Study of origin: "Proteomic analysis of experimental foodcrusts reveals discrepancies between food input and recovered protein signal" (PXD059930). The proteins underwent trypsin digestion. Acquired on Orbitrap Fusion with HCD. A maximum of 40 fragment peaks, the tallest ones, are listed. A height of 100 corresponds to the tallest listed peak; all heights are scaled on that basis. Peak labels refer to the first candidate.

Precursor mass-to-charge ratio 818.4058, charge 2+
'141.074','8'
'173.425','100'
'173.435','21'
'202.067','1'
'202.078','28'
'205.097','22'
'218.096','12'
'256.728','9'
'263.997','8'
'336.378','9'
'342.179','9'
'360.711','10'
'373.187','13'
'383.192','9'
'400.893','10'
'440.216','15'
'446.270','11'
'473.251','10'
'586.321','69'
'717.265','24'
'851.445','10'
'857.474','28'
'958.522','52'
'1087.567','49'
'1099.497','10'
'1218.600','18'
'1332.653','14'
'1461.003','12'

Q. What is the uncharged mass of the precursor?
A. It is 1634.797 Da, since (m/z − 1.00728) × 2 gives that value.

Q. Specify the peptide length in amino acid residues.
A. Length: 15 residues.

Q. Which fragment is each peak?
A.
b2+ 205.10
int. PDQV 440.22
y5+ 586.32
y8+ 857.47
y9+ 958.52
y10+ 1087.57
y11+ 1218.60
y12+ 1332.65

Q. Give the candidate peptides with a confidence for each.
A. FGVNMETGLTPDQVK
Conf.: 0.99

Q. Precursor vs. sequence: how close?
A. By calculation the m/z is 818.4060, which means an error of -0.2 ppm.